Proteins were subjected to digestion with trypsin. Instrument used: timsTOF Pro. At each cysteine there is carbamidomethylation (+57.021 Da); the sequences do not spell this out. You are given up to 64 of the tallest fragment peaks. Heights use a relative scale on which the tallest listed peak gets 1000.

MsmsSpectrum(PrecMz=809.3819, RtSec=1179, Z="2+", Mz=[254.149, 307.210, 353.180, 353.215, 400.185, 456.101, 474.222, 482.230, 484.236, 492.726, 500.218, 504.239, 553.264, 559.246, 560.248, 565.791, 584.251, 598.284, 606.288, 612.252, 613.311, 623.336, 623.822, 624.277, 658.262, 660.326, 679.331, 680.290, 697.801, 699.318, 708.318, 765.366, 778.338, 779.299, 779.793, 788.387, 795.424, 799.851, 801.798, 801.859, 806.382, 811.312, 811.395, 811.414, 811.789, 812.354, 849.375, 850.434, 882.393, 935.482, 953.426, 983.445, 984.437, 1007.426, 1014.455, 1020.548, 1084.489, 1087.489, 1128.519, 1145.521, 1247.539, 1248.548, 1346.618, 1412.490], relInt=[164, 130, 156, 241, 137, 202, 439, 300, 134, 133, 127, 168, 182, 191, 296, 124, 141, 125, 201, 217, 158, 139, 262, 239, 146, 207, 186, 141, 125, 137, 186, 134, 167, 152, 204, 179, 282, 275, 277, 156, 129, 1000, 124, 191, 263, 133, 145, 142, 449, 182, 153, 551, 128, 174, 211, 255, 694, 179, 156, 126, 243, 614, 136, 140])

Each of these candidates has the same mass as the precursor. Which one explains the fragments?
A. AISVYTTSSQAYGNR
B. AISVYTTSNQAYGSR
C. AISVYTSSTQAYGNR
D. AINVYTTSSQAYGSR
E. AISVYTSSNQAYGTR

Best fit: B
The b and y ions that match come to 5 for A, 7 for B, 4 for C, 4 for D and 4 for E.

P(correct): 0.90
Identified fragments: 1084.489 is y10, 983.445 is y9, 882.393 is y8, 482.230 is y4, 1247.539 is y11, 353.215 is b4-H2O, 624.277 is y11++, 708.318 is y13-H2O++, 553.264 is y5, 778.338 is y7-NH3, 254.149 is b3-H2O, 1346.618 is y12, 765.366 is y14-NH3++